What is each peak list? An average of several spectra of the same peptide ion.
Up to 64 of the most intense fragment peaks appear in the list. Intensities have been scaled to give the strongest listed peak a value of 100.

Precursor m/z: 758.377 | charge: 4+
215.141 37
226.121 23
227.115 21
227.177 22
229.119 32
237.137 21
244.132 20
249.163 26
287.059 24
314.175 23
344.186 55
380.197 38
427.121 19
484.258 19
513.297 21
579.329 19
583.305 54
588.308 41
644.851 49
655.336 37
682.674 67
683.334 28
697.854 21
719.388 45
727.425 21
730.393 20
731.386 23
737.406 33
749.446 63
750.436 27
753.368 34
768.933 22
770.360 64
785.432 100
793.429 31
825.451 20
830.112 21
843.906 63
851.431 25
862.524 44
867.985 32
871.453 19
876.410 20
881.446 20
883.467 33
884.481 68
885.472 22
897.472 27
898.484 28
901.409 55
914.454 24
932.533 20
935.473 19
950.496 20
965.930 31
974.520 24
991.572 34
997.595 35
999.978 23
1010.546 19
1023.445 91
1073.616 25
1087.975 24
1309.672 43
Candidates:
- IEHVFDDFKTSNHHDVVLNWLKEHA | probable
Mods: none | Chemical formula: C138H200N38O40 | Calculated mass: 3029.4784 Da | Matched intensity: 14% | Protein: Peroxiredoxin Bcp (bcp, P0AE52) | Position in protein: 132-156 | Protein's organism: Escherichia coli | Order not fixed by the main ion series: I1-E2, F5-K9, T10-V17, N19-L21, K22-E23, H24-A25
Fragment annotation:
m/z 227.12: y2
m/z 484.26: y4
m/z 897.47: y7
m/z 1010.55: y8
m/z 950.50: y16++
m/z 851.43: y21+++
m/z 697.85: y23++++
m/z 380.20: b3
m/z 935.47: b23+++
m/z 579.33: y5-H2O
m/z 215.14: a2
m/z 898.48: y7 M+1

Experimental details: Source organism: Escherichia coli. Fragmentation: HCD.